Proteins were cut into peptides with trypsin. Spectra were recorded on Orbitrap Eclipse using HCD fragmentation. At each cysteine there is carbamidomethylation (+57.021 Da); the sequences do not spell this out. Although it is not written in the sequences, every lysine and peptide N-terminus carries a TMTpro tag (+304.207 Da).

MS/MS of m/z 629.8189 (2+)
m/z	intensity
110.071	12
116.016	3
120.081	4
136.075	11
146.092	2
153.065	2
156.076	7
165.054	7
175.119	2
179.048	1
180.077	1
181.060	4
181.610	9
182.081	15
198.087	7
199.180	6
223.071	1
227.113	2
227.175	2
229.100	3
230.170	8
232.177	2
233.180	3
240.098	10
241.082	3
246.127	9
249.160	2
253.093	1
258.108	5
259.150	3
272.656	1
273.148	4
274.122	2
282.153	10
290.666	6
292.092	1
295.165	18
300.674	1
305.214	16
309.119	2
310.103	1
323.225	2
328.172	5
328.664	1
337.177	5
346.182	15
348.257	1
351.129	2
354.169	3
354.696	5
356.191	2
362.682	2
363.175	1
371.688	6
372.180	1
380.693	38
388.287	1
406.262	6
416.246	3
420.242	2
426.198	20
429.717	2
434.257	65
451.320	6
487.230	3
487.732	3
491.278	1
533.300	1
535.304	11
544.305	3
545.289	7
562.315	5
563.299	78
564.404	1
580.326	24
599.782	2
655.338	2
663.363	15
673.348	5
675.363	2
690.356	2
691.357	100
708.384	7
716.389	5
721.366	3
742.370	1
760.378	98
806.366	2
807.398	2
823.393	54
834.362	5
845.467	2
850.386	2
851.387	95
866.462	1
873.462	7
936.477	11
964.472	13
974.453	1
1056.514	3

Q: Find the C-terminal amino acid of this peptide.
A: Residue: tyrosine (Y).

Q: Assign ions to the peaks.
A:
y1: 182.081
y2: 295.165
b1: 434.257
b2: 563.299
b3: 691.357
b4: 851.387
b5: 964.472
b2-H2O: 545.289
b3-H2O: 673.348
b4-NH3: 834.362
a1: 406.262
a2: 535.304
a3: 663.363
a4: 823.393
a5: 936.477
int IL-CO: 199.180
int IL: 227.175
int EQ-H2O: 240.098
int CI-CO: 246.127
int EQ: 258.108
int CI: 274.122
immonium Y: 136.075
intact tag: 305.214

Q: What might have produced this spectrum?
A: EEQCILY
Est. probability: 99%